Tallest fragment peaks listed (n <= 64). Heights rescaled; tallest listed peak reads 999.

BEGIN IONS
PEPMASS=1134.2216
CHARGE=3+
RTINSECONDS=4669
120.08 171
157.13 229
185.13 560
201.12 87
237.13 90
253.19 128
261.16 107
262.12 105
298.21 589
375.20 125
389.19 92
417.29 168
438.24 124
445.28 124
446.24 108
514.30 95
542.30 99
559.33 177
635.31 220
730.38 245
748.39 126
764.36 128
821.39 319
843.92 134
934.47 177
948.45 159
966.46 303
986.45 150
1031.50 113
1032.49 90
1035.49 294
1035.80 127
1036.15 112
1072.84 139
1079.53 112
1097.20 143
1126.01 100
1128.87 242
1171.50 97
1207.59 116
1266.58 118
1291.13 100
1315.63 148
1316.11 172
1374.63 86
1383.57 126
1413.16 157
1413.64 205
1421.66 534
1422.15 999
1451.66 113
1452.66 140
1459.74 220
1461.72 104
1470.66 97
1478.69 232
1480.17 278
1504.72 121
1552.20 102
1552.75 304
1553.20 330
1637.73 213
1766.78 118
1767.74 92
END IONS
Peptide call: LALFNPDVC(cam)WDRNNPEPWNKLGPNDQYK
Est. probability: 90%
Elemental formula: C153H222N42O45S
Theoretical neutral mass: 3399.6095 Da
Error: +9.8 ppm
Bonds covered: 10 of 27
Precursor neutral mass: 3399.643 Da
Order not fixed by the main ion series: L1-A2, P6-D7, V8-E16, P17-K20, P23-D25, Q26-K28
Fragment matches: 438.24 [y3]; 764.36 [y6]; 821.39 [y7]; 934.47 [y8]; 1459.74 [y12]; 730.38 [y12²⁺]; 1315.63 [y21²⁺]; 1421.66 [y23²⁺]; 1478.69 [y24²⁺]; 1552.20 [y25²⁺]; 1072.84 [y26³⁺]; 185.13 [b2]; 298.21 [b3]; 445.28 [b4]; 559.33 [b5]; 948.45 [y16-H2O²⁺]; 1413.16 [y23-NH3²⁺]; 542.30 [b5-NH3]; 157.13 [a2]; 417.29 [a4]; 261.16 [int. LF]; 262.12 [int. FN]; 375.20 [int. LFN]; 120.08 [Imm-F]

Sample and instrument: The sample under study is from Homo sapiens. Protein digestion was performed with trypsin. Fragmentation: HCD.